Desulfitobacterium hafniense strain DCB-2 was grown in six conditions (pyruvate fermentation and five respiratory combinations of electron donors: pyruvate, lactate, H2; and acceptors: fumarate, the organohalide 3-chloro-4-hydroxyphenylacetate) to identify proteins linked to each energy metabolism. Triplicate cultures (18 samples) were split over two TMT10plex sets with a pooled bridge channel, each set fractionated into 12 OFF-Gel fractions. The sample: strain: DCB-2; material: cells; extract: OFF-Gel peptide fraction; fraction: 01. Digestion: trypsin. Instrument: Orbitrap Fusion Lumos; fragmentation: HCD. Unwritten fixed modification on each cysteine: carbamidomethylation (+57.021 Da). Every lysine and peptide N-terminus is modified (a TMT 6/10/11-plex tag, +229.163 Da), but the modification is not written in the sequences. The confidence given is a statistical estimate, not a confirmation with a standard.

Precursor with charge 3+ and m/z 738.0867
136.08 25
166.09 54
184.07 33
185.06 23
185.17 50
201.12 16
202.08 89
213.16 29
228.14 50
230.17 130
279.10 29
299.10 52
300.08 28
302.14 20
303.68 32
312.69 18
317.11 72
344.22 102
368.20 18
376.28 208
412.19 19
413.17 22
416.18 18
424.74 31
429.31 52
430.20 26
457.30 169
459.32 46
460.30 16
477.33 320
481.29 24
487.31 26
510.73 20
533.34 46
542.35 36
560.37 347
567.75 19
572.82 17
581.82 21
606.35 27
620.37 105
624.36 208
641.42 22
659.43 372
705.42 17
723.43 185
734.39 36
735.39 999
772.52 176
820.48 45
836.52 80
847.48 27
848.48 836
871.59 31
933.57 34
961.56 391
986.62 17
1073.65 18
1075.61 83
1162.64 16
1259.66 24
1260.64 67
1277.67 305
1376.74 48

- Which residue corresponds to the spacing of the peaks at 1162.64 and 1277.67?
  The separation is 115.03, consistent with aspartate (D) at residue mass 115.03.

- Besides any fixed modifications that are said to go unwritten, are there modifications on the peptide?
  Yes. What should be reported: oxidation on M13.

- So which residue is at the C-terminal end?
  Lysine, written K.

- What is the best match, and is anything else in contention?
  #1 NIYDLLNSDVIVM(ox)TK (prob. 99%)

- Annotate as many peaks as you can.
  - y1, 376.28
- y2, 477.33
- y3, 624.36
- y3++, 312.69
- y4, 723.43
- y5, 836.52
- b1, 344.22
- b2, 457.30
- b3, 620.37
- b4, 735.39
- b5, 848.48
- b6, 961.56
- b7, 1075.61
- b8, 1162.64
- b9, 1277.67
- b10, 1376.74
- y2-H2O, 459.32
- y2-NH3, 460.30
- y3-CH4SO, 560.37
- y3-H2O, 606.35
- y3-H2O++, 303.68
- y4-CH4SO, 659.43
- y4-H2O, 705.42
- y5-CH4SO, 772.52
- y6-CH4SO, 871.59
- y7-CH4SO, 986.62
- y8-CH4SO, 1073.65
- b9-H2O, 1259.66
- b9-NH3, 1260.64
- a2, 429.31
- a5, 820.48
- a6, 933.57
- NS-H2O internal, 184.07
- VI-CO internal, 185.17
- NS internal, 202.08
- VI internal, 213.16
- LN internal, 228.14
- YD internal, 279.10
- NSD-H2O internal, 299.10
- SDV internal, 302.14
- NSD internal, 317.11
- NSDV internal, 416.18
- LNSD internal, 430.20
- immonium Y, 136.08
- whole tag, 230.17

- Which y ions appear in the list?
  y1, y2, y3, y4 and y5.

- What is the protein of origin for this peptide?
  Large ribosomal subunit protein uL4 (rplD, B8G1W7), residues 182 to 196.

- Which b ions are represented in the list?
  b1, b2, b3, b4, b5, b6, b7, b8, b9 and b10.

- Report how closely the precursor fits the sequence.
  The error is +7.1 ppm relative to the theoretical m/z of 738.0815.